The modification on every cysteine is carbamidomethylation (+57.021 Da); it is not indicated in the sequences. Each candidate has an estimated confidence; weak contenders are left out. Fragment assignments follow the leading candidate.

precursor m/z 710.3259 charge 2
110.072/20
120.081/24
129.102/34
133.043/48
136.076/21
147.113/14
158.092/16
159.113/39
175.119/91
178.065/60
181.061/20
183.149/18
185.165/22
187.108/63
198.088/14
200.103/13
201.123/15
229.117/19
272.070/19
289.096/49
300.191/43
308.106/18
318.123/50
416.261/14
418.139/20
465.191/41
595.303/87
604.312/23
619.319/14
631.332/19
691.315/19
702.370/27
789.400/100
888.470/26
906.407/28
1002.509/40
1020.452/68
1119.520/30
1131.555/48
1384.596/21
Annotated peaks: y1 +R = 175.119, y5 = 631.332, y6 +A = 702.370, y7 +S = 789.400, y8 +V = 888.470, y9 +N = 1002.509, y10 +E = 1131.555, b2 +CQ = 289.096, b3 +E = 418.139, y1-NH3 = 158.092, b2-NH3 = 272.070, a1 = 133.043
Proposed sequence: CQENVSAAQWAR (prob. 0.99)
Modifications: only the fixed ones
Formula: C58H90N20O20S
Calculated monoisotopic mass: 1418.6361 Da
Precursor error: +0.8 ppm
Neutral mass: 1418.637 Da

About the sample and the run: Species listed for the study: Spodoptera frugiperda and Trichoplusia ni. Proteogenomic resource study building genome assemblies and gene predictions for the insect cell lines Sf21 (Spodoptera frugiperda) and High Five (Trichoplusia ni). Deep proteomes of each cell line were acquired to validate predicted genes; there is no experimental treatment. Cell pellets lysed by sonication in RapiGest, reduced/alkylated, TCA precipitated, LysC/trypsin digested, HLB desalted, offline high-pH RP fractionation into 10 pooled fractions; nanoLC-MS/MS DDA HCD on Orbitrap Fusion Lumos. Experimental condition: strain: Sf21; material: cells; extract: tryptic peptides, high pH reversed-phase prefractionated; method: MaxQuant Andromeda peak list, HCD FTMS. The peptides come from proteins digested with trypsin. Fragment peaks have been charge-reduced to 1+ wherever their charge could be determined.